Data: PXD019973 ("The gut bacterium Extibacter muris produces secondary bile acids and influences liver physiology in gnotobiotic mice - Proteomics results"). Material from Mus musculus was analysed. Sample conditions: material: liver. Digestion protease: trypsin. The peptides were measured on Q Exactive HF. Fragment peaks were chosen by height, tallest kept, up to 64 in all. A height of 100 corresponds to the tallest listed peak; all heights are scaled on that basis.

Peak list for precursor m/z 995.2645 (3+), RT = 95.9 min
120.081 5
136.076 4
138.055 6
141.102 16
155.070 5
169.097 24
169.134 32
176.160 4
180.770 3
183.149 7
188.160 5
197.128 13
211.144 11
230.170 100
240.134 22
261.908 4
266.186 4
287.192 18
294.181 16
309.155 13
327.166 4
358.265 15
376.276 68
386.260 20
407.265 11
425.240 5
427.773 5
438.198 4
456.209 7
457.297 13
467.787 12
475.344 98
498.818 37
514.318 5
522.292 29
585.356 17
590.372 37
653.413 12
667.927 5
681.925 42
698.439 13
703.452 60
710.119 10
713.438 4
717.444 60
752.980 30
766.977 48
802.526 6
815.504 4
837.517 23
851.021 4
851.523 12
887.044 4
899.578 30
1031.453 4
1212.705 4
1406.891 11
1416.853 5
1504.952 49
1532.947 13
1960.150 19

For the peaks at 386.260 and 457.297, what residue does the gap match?
A gap of 71.037 fits alanine (A), residue mass 71.037.

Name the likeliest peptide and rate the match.
(tmt)-GVAGALRPLLQGAVPAASEPPVLDVK(tmt)
Assignment confidence: 0.99

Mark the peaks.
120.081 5 ?
136.076 4 ?
138.055 6 ?
141.102 16 int(PA-CO)
155.070 5 ?
169.097 24 int(PA)
169.134 32 int(VP-CO)
176.160 4 ?
180.770 3 ?
183.149 7 int(PL-CO)
188.160 5 ?
197.128 13 int(VP)
211.144 11 int(PL)
230.170 100 tag ion
240.134 22 int(PAA)
261.908 4 ?
266.186 4 ?
287.192 18 b1
294.181 16 int(PPV)
309.155 13 ?
327.166 4 int(PAAS)
358.265 15 a2
376.276 68 y1
386.260 20 b2
407.265 11 int(PPVL)
425.240 5 int(PVLD)
427.773 5 b7^2
438.198 4 ?
456.209 7 int(PAASE)
457.297 13 b3
467.787 12 b8-NH3^2
475.344 98 y2
498.818 37 y7^2
514.318 5 b4
522.292 29 int(PPVLD)
585.356 17 b5
590.372 37 y3
653.413 12 b11^2
667.927 5 ?
681.925 42 b12^2
698.439 13 b6
703.452 60 y4
710.119 10 ?
713.438 4 ?
717.444 60 b13^2
752.980 30 ?
766.977 48 b14^2
802.526 6 y5
815.504 4 b15^2
837.517 23 b7-NH3
851.021 4 b16^2
851.523 12 ?
887.044 4 ?
899.578 30 y6
1031.453 4 ?
1212.705 4 y9
1406.891 11 ?
1416.853 5 b13-NH3
1504.952 49 a14
1532.947 13 b14
1960.150 19 ?

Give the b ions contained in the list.
b1, b2, b3, b4, b5, b6, b7, b11, b12, b13, b14, b15 and b16.